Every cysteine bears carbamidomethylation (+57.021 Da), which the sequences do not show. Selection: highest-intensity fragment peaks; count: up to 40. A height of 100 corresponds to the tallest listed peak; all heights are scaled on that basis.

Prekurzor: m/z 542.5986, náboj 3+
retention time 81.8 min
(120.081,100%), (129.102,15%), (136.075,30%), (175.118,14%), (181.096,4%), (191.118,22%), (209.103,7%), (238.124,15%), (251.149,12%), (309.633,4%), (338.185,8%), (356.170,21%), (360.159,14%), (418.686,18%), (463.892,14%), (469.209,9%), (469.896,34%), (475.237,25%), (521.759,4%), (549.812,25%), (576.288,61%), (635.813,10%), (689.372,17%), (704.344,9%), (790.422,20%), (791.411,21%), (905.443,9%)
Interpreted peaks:
175.12,y1
338.19,y2
475.24,y3
238.12,y3^2+
576.29,y4
689.37,y5
790.42,y6
905.44,y7
521.76,y8^2+
635.81,y10^2+
704.34,y11^2+
469.90,y11^3+
356.17,b3
418.69,b7^2+
469.21,b8^2+
191.12,a2
209.10,int. AH
251.15,int. HL
120.08,immonium F
136.08,immonium Y
Ranked matches:
1. FAHLDHDTLTHYR 0.75
2. FAHIDHDTLTHYR 0.25
Mass alone cannot separate the I and L versions.
Neutral mass: 1624.774 Da

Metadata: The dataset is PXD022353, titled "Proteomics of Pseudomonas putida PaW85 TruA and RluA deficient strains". Species: Pseudomonas putida KT2440. Conditions of this sample: strain: PaW85 (KT2440 isogenic); material: whole cells; genotype: wild type; medium: M9 glucose + casamino acids; time: mid-log phase. Enzyme used for proteolysis: trypsin. Spectra from LTQ Orbitrap XL.